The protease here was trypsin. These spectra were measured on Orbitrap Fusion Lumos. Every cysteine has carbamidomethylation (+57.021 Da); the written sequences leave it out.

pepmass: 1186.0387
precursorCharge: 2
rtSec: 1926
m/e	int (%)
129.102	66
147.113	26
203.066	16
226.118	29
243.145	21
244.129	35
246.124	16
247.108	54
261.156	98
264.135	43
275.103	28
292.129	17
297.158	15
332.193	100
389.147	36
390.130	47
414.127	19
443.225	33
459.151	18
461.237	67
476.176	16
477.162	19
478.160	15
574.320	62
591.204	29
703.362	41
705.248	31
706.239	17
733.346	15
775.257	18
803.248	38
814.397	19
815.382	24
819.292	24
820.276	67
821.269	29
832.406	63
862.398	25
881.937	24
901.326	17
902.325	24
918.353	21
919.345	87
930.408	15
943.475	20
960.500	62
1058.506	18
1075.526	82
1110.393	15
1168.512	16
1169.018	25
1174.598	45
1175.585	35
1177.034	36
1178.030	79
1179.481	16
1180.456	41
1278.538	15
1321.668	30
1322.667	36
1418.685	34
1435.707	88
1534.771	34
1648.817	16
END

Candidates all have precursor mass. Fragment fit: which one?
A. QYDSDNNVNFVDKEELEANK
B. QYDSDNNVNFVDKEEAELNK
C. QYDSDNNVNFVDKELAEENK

Option A.

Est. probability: 0.99
Fragment matches: 129.102: y1-H2O+, 147.113: y1+, 203.066: DS internal, 243.145: y2-H2O+, 244.129: y2-NH3+, 261.156: y2+, 264.135: a2+, 275.103: b2-NH3+, 292.129: b2+, 332.193: y3+, 389.147: b3-H2O+, 390.130: b3-NH3+, 443.225: y4-H2O+, 461.237: y4+, 476.176: b4-H2O+, 477.162: b4-NH3+, 574.320: y5+, 591.204: b5-H2O+, 703.362: y6+, 705.248: b6-H2O+, 814.397: y7-H2O+, 815.382: y7-NH3+, 819.292: b7-H2O+, 820.276: b7-NH3+, 832.406: y7+, 881.937: y15++, 918.353: b8-H2O+, 919.345: b8-NH3+, 943.475: y8-NH3+, 960.500: y8+, 1058.506: y9-NH3+, 1075.526: y9+, 1174.598: y10+, 1177.034: p-H2O++, 1179.481: b10-H2O+, 1180.456: b10-NH3+, 1278.538: b11-H2O+, 1321.668: y11+, 1322.667: y11+ M+1, 1418.685: y12-NH3+, 1435.707: y12+, 1534.771: y13+, 1648.817: y14+